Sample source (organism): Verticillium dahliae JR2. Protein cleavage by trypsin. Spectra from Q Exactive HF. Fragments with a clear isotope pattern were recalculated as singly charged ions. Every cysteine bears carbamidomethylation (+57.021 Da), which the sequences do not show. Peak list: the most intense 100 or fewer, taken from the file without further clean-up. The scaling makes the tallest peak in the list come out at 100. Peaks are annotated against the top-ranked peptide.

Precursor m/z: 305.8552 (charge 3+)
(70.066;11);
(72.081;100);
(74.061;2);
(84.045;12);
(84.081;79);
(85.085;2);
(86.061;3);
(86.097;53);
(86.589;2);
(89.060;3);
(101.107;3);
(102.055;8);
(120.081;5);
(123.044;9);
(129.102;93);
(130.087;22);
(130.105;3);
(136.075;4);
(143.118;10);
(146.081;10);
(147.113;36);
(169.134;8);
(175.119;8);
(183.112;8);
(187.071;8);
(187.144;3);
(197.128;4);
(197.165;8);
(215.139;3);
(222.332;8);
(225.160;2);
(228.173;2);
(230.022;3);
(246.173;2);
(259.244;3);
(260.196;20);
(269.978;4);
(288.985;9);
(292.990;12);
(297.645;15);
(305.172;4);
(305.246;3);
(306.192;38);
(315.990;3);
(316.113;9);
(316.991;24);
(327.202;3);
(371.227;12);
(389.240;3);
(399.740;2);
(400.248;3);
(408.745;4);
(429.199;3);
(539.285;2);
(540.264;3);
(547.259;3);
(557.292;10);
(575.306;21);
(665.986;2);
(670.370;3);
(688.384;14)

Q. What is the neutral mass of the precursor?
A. 914.544 Da; that is (m/z − 1.00728) times 3.

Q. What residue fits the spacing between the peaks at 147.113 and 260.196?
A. The spacing comes out at 113.083. That corresponds to leucine or isoleucine (L/I), residue mass 113.084.

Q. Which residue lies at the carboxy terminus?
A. The residue is lysine (K).

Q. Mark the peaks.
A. imm V 72.081, y1-H2O 129.102, imm K-NH3 84.081, imm L/I 86.097, y1 147.113, y1-NH3 130.087, y5 575.306, y2 260.196, y6 688.384, imm E-H2O 84.045, y3-H2O 371.227, y5-H2O 557.292, int GEE 316.113, int GE 187.071, imm E 102.055, y7++ 408.745, y1-H2O isotope 130.105, y3 389.240, int LGEE 429.199, y6-H2O 670.370, imm K 101.107, y7-H2O++ 399.740, y1++ 74.061, b2 228.173, imm K-NH3 isotope 85.085

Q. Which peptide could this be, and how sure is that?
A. VKLGEEIK
Chance of being right: 0.99

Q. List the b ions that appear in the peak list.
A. b2.

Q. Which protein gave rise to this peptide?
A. ATP-dependent RNA helicase DOB1 (BJF96_g3877, A0AA44WN79), residues 889 to 896 (shared; other genes: 1).

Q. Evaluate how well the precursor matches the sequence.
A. m/z (calc) = 305.8552; error = +0.1 ppm.

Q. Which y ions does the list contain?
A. y1, y2, y3, y5, y6 and y7.